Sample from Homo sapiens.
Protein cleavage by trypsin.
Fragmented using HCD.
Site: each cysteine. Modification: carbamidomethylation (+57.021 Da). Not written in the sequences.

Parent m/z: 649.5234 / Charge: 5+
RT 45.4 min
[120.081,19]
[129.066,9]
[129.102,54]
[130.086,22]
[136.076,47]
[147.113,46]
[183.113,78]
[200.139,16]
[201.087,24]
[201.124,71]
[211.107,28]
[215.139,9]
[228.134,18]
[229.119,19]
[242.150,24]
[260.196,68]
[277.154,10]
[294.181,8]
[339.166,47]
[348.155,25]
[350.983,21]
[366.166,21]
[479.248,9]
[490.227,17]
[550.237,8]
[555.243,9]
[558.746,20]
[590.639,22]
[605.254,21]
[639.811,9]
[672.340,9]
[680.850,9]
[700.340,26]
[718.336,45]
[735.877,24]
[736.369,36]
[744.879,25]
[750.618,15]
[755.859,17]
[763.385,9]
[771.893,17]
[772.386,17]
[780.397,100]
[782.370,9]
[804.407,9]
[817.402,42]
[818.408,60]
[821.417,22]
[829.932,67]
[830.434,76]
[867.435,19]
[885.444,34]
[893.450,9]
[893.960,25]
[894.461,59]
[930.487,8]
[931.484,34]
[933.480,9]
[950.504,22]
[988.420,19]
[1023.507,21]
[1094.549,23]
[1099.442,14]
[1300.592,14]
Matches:
#1 EVQADKEQSEAELQVAQQENHHLNLDLK - 90%
Mods: none; Formula: C136H219N41O51; Share of listed intensity explained: 51%; Source protein: Calcium-binding and coiled-coil domain-containing protein 1 (CALCOCO1, Q9P1Z2); Protein positions: 274-301; Organism: Homo sapiens; Order not shown by the fragments: E1-V2, Q3-E12, Q18-D26
Marked peaks: 780.397: y13++; 830.434: y14++ isotope; 201.124: a2; 260.196: y2; 829.932: y14++; 129.102: y1-H2O; 339.166: b3-H2O; 147.113: y1; 736.369: y12-NH3++; 885.444: y15-NH3++; 211.107: b2-H2O; 893.960: y15++; 744.879: y12++; 242.150: int(LQ); 735.877: y12-H2O++; 201.087: int(EA); 950.504: y16++; 821.417: y14-NH3++; 130.086: y1-NH3; 229.119: b2; 228.134: int(VQ); 200.139: int(VQ-CO); 782.370: b7-H2O; 680.850: y11++; 672.340: y11-NH3++